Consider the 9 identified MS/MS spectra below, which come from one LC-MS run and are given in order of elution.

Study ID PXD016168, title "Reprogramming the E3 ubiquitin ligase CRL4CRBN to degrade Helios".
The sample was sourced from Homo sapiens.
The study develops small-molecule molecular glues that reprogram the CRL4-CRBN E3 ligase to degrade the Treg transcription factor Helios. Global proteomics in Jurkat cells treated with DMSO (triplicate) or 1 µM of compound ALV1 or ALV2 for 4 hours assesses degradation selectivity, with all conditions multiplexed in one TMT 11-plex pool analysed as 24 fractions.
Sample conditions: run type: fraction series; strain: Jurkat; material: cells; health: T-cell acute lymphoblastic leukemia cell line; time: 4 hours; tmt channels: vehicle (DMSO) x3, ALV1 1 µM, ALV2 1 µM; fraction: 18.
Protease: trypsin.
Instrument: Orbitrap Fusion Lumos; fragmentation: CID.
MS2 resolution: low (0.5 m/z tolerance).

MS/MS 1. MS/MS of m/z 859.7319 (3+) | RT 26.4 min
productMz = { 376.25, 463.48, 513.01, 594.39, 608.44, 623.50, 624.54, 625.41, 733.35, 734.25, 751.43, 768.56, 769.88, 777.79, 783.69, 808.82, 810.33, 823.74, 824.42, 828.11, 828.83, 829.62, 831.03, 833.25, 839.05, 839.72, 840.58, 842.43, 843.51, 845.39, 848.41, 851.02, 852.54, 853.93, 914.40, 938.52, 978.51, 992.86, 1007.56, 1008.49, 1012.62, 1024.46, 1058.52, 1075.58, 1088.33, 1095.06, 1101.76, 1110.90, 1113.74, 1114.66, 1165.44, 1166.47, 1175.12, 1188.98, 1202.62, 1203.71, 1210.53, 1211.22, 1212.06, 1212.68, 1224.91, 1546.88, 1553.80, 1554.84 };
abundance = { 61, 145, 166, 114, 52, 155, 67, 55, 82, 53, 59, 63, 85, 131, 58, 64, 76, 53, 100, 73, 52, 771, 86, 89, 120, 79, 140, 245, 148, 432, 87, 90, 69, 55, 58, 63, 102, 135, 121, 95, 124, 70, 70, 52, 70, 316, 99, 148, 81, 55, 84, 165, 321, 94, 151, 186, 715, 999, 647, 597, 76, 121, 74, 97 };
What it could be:
1. [+229.1629]-C[+57.0215]GFC[+57.0215]NRPGATNTC[+57.0215]TQC[+57.0215]SK[+229.1629] | firm
Elemental formula: C97[13C]8H171N31[15N]2O34S4 | Species: Homo sapiens
Identified fragments:
* 463.48 = y2
* 623.50 = y3
* 751.43 = y4
* 852.54 = y5
* 1012.62 = y6
* 1113.74 = y7
* 1553.80 = y12
* 777.79 = y12²⁺
* 992.86 = y15²⁺
* 594.39 = b3
* 1024.46 = b6
* 513.01 = b6²⁺
* 783.69 = b12²⁺
* 1101.76 = b17²⁺
* 768.56 = y12-H2O²⁺
* 1007.56 = b6-NH3
* 840.58 = a5
* 853.93 = precursor-H2O³⁺
* 624.54 = y3+i
* 1008.49 = b6-NH3+i
* 1114.66 = y7+i

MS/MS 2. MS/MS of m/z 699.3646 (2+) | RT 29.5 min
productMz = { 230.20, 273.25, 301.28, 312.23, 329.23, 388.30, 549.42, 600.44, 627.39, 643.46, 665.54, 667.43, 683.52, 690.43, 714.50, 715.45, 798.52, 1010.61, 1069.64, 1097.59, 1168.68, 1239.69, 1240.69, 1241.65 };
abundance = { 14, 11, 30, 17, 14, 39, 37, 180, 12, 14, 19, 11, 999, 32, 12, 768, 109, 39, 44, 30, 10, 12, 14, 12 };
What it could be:
1. [+229.1629]-ASPDDPSGLPGR | good
Elemental formula: C56[13C]4H97N16[15N]O21 | Species: Homo sapiens
Identified fragments:
* 683.52 = y7
* 798.52 = y8
* 1010.61 = y10
* 1097.59 = y11
* 549.42 = y11²⁺
* 301.28 = b1
* 388.30 = b2
* 600.44 = b4
* 715.45 = b5
* 1069.64 = b9
* 690.43 = precursor-H2O²⁺

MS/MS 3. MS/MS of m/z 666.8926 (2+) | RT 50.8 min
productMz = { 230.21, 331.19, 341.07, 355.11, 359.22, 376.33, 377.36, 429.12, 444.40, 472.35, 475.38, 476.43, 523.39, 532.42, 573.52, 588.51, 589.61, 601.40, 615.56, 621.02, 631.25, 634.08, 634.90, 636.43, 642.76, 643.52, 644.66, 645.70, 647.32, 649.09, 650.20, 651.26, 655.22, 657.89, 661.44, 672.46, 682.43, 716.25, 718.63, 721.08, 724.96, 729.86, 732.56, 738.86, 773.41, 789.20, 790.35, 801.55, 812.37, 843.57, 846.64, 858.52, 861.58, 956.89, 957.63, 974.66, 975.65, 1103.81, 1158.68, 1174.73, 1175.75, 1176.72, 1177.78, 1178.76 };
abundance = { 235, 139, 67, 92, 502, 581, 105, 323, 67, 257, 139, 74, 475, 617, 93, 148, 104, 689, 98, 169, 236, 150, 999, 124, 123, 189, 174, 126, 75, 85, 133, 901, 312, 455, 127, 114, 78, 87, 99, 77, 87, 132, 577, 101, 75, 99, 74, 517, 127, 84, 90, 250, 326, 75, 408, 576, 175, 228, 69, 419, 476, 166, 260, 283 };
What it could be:
1. [+229.1629]-ELEAEGVK[+229.1629] | firm
Elemental formula: C53[13C]8H103N11[15N]2O19 | Species: Homo sapiens
Identified fragments:
* 376.33 = y1
* 475.38 = y2
* 532.42 = y3
* 661.44 = y4
* 732.56 = y5
* 861.58 = y6
* 974.66 = y7
* 359.22 = b1
* 472.35 = b2
* 601.40 = b3
* 672.46 = b4
* 801.55 = b5
* 858.52 = b6
* 957.63 = b7
* 643.52 = y4-H2O
* 843.57 = y6-H2O
* 444.40 = a2
* 573.52 = a3
* 773.41 = a5
* 331.19 = y4²⁺ or a1
* 657.89 = precursor-H2O²⁺
* 377.36 = y1+i
* 975.65 = y7+i

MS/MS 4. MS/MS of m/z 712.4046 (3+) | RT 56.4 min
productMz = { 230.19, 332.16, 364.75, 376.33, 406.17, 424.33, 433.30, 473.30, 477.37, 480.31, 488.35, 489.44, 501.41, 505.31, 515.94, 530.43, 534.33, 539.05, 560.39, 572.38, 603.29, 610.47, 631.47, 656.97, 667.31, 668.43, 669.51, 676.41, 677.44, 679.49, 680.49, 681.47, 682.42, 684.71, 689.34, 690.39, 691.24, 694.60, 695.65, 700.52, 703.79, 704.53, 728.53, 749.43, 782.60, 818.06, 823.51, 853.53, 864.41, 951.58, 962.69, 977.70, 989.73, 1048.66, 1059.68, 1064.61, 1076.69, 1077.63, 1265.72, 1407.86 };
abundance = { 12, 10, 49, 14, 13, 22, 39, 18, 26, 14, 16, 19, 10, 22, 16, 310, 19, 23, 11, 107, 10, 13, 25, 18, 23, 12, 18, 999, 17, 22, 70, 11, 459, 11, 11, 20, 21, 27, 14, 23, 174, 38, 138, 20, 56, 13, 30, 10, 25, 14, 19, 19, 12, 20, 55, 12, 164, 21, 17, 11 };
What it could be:
1. [+229.1629]-AEAAPPGPGVPPHPPGTK[+229.1629] | firm
Elemental formula: C92[13C]8H157N23[15N]2O26 | Species: Homo sapiens
Identified fragments:
* 477.37 = y2
* 631.47 = y4
* 728.53 = y5
* 364.75 = y5²⁺
* 433.30 = y6²⁺
* 1059.68 = y8
* 782.60 = y14²⁺
* 572.38 = b4
* 823.51 = b7
* 1076.69 = b10
* 539.05 = b10²⁺
* 1407.86 = b13
* 704.53 = b13²⁺
* 676.41 = y12-H2O²⁺
* 1077.63 = b10+i

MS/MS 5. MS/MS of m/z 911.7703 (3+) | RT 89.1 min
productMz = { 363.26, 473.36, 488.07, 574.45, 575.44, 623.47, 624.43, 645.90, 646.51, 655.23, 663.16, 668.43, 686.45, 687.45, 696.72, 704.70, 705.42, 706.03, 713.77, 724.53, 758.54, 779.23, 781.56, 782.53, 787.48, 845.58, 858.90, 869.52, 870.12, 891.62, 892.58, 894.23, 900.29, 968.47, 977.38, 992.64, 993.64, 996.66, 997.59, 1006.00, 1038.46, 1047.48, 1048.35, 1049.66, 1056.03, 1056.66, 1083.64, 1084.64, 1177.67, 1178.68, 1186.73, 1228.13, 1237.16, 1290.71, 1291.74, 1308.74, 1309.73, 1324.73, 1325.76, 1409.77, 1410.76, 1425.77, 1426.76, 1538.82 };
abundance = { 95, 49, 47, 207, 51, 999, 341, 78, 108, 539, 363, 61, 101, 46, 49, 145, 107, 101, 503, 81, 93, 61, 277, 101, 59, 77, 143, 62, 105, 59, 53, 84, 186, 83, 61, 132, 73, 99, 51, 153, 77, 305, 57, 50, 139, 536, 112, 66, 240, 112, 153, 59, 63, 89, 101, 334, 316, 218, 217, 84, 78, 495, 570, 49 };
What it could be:
1. [+229.1629]-QDTPSSFGQFTPQSSQGTPYTSR | firm
Elemental formula: C115[13C]4H178N31[15N]O42 | Species: Homo sapiens
Identified fragments:
* 363.26 = y3
* 623.47 = y5
* 724.53 = y6
* 781.56 = y7
* 996.66 = y9
* 1083.64 = y10
* 1308.74 = y12
* 655.23 = y12²⁺
* 1409.77 = y13
* 705.42 = y13²⁺
* 779.23 = y14²⁺
* 473.36 = b2
* 574.45 = b3
* 758.54 = b5
* 845.58 = b6
* 992.64 = b7
* 1049.66 = b8
* 1177.67 = b9
* 1324.73 = b10
* 663.16 = b10²⁺
* 1425.77 = b11
* 713.77 = b11²⁺
* 869.52 = b14²⁺
* 1056.03 = b18²⁺
* 891.62 = y8-H2O
* 1290.71 = y12-H2O
* 1291.74 = y12-NH3
* 645.90 = y12-H2O²⁺
* 1538.82 = y14-H2O
* 704.70 = b11-H2O²⁺
* 575.44 = b3+i
* 624.43 = y5+i
* 782.53 = y7+i
* 993.64 = b7+i
* 997.59 = y9+i
* 1084.64 = y10+i
* 1178.68 = b9+i
* 1309.73 = y12+i
* 1325.76 = b10+i
* 1410.76 = y13+i

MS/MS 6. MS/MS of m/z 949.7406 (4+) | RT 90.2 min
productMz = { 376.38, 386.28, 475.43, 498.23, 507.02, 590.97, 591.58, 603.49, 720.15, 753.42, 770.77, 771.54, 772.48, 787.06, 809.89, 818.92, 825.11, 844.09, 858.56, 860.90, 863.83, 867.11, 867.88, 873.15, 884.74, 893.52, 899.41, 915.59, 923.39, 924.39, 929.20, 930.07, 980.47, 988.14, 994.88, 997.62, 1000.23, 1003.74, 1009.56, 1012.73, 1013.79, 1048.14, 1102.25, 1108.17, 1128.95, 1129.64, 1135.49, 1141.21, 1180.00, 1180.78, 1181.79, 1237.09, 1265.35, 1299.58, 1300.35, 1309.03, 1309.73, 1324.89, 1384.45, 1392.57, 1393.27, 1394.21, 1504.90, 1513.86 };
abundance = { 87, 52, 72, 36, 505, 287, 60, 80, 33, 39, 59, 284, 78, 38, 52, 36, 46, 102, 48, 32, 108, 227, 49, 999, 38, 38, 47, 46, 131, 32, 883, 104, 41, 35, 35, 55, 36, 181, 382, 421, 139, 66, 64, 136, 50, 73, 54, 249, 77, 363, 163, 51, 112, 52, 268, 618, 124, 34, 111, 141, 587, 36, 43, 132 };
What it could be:
1. [+229.1629]-SRPEAVSHPLNTVTEDMYTNGSPAPGSPAQVK[+229.1629] | good
Elemental formula: C158[13C]8H265N43[15N]2O54S | Species: Homo sapiens
Identified fragments:
* 376.38 = y1
* 475.43 = y2
* 603.49 = y3
* 771.54 = y5
* 858.56 = y6
* 915.59 = y7
* 1012.73 = y8
* 507.02 = y8²⁺
* 1180.78 = y10
* 590.97 = y10²⁺
* 1324.89 = y12
* 720.15 = y13²⁺
* 1265.35 = b21²⁺
* 844.09 = b21³⁺
* 1309.03 = b22²⁺
* 873.15 = b22³⁺
* 1392.57 = b24²⁺
* 929.20 = b24³⁺
* 1108.17 = b30³⁺
* 1141.21 = b31³⁺
* 1009.56 = b27³⁺ or y27³⁺
* 772.48 = y5+i
* 1013.79 = y8+i
* 1181.79 = y10+i

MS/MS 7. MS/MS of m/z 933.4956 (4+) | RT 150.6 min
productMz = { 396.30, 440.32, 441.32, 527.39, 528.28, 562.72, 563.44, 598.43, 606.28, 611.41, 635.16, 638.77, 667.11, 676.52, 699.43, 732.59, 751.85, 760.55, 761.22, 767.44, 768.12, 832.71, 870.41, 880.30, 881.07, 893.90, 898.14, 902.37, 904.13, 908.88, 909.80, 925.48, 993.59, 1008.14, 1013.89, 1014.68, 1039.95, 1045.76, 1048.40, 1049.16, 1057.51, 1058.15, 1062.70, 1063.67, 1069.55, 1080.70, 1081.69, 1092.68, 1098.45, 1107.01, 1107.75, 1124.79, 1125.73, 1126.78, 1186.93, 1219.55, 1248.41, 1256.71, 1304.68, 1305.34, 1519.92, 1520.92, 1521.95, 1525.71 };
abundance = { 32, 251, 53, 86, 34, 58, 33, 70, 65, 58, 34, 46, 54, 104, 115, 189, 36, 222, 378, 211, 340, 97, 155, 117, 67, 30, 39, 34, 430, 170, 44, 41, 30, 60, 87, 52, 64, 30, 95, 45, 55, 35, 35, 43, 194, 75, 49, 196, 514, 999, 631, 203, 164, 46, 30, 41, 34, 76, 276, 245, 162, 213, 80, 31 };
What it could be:
1. [+229.1629]-VSGEEELHTGPPAPQGPLSVPQGLPTQSLASPPAR | good
Elemental formula: C161[13C]4H265N44[15N]O53 | Species: Homo sapiens
Identified fragments:
* 440.32 = y4
* 527.39 = y5
* 598.43 = y6
* 1124.79 = y11
* 1519.92 = y15
* 760.55 = y15²⁺
* 767.44 = b13²⁺
* 880.30 = b15²⁺
* 908.88 = b16²⁺
* 1013.89 = b18²⁺
* 1107.01 = b20²⁺
* 1304.68 = b24²⁺
* 1092.68 = b8-H2O
* 1048.40 = b19-H2O²⁺
* 441.32 = y4+i
* 528.28 = y5+i
* 1125.73 = y11+i

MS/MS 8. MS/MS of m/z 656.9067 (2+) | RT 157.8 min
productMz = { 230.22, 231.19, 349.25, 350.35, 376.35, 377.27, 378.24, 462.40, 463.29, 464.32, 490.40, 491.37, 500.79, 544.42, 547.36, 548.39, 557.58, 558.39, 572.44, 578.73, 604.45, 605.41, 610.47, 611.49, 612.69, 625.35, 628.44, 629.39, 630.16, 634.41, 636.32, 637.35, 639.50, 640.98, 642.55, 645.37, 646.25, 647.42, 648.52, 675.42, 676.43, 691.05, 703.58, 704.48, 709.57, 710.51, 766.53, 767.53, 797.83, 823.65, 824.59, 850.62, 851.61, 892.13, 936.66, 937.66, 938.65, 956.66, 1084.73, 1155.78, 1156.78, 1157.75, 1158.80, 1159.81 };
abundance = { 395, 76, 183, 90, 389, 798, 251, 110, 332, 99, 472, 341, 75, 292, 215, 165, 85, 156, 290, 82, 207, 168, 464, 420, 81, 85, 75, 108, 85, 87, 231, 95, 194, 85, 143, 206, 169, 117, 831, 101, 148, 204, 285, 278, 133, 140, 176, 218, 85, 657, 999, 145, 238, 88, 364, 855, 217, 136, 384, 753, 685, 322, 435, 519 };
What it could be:
1. [+229.1629]-FLGGVFSK[+229.1629] | firm
Elemental formula: C58[13C]8H103N11[15N]2O14 | Species: Homo sapiens
Identified fragments:
* 376.35 = y1
* 463.29 = y2
* 610.47 = y3
* 709.57 = y4
* 766.53 = y5
* 823.65 = y6
* 936.66 = y7
* 377.27 = b1
* 490.40 = b2
* 547.36 = b3
* 604.45 = b4
* 703.58 = b5
* 850.62 = b6
* 937.66 = b7
* 349.25 = a1
* 462.40 = a2
* 378.24 = b1+i
* 464.32 = y2+i
* 938.65 = b7+i

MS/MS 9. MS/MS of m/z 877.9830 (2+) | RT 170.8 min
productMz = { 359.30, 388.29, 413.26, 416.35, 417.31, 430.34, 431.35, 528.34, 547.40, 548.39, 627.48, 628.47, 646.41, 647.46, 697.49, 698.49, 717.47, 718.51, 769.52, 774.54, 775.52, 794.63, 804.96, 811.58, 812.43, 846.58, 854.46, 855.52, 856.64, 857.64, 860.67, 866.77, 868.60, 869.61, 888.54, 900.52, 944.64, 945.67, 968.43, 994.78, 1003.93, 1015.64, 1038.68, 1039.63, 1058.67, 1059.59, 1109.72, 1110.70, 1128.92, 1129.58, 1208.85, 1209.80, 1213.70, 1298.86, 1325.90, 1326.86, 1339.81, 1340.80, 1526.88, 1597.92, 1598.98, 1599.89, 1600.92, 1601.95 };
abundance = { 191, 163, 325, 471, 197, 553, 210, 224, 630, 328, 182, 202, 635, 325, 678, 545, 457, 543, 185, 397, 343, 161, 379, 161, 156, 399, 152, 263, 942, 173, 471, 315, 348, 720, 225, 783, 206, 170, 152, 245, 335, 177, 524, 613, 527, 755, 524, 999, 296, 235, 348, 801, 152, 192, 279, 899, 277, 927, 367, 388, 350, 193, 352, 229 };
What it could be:
1. [+229.1629]-WMVAGLGNPGLPGTR | firm
Elemental formula: C76[13C]4H128N21[15N]O20S | Species: Homo sapiens
Identified fragments:
* 430.34 = y4
* 697.49 = y7
* 811.58 = y8
* 868.60 = y9
* 1038.68 = y11
* 1109.72 = y12
* 1208.85 = y13
* 1339.81 = y14
* 416.35 = b1
* 547.40 = b2
* 646.41 = b3
* 717.47 = b4
* 774.54 = b5
* 944.64 = b7
* 1058.67 = b8
* 1325.90 = b11
* 628.47 = b3-H2O
* 388.29 = a1
* 431.35 = y4+i
* 647.46 = b3+i